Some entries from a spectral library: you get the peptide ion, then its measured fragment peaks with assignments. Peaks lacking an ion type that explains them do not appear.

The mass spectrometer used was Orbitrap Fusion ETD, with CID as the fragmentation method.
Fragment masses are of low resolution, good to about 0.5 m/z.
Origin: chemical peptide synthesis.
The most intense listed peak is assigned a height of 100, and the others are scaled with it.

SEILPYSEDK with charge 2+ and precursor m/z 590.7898
189.05;4% = a2
217.00;17% = b2
262.18;1% = y2
302.02;2% = a3
330.08;37% = b3
415.14;7% = a4
425.20;3% = b4-H2O
443.21;41% = b4
444.06;4% = b4 13C
478.19;2% = y4
482.92;7% = y8++
581.57;9% = prec-H2O++
738.29;100% = y6
739.28;17% = y6 13C
851.38;43% = y7
852.34;7% = y7 13C
964.41;39% = y8
965.36;13% = y8 13C
1034.43;1% = b9
Estimated probability: 99%

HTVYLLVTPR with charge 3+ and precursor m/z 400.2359
187.10;2% = y3++
236.70;28% = y4++
272.10;15% = y2
284.24;11% = y5-H2O++
293.24;40% = y5++
307.58;11% = b5++
349.91;4% = y6++
364.13;72% = b6++
373.13;79% = y3
374.06;14% = y3 13C
394.13;10% = prec-H2O+++
413.94;78% = b7++
454.19;8% = y4-H2O
464.21;10% = b8++
472.22;100% = y4
473.16;24% = y4 13C
501.18;18% = b4
502.08;6% = b4 13C
567.31;4% = y5-H2O
568.39;1% = y5-H2O 13C
585.33;17% = y5
586.27;5% = y5 13C
614.25;81% = b5
615.23;28% = b5 13C
727.40;42% = b6
728.35;18% = b6 13C
Estimated probability: 99%